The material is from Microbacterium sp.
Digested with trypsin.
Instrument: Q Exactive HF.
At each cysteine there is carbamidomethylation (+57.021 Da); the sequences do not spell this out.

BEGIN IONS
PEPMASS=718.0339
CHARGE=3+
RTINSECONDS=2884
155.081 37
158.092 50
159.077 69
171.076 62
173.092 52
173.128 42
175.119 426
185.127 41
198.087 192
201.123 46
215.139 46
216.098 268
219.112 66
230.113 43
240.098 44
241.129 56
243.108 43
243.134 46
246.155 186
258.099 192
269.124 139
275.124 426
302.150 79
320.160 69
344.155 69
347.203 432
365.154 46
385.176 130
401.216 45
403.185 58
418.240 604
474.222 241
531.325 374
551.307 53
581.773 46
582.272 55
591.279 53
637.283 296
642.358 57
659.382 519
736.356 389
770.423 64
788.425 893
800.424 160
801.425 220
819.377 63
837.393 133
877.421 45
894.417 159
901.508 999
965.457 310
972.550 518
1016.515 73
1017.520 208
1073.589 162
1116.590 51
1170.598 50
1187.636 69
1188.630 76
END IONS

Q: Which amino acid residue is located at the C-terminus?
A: R, that is, arginine.

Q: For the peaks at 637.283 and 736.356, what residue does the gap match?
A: A gap of 99.073 fits valine (V), residue mass 99.068.

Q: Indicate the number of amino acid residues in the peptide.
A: 20 residues in total.

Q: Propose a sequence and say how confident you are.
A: HHQAYVTGANTALEQLATAR
Match probability: 99%
Alternative assignments: none in contention

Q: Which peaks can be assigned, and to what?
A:
TA-H2O internal 155.08
y1-NH3 158.09
TG internal 159.08
TA internal 173.09
VT-CO internal 173.13
y1 175.12
AL internal 185.13
NT-H2O internal 198.09
VT internal 201.12
LE-CO internal 215.14
NT internal 216.10
TGA internal 230.11
GAN internal 243.11
LE internal 243.13
y2 246.16
b2 275.12
TGAN internal 344.16
y3 347.20
b3-H2O 385.18
y4-NH3 401.22
b3 403.19
y4 418.24
b4 474.22
y5 531.33
b11-H2O++ 581.77
b11-H2O++ M+1 582.27
b5 637.28
y6-NH3 642.36
y6 659.38
b6 736.36
y7 788.43
b7 837.39
b8 894.42
y8 901.51
b9 965.46
y9 972.55
y10 1073.59
y11 1187.64
y11 M+1 1188.63

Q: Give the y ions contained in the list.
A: y1, y2, y3, y4, y5, y6, y7, y8, y9, y10 and y11.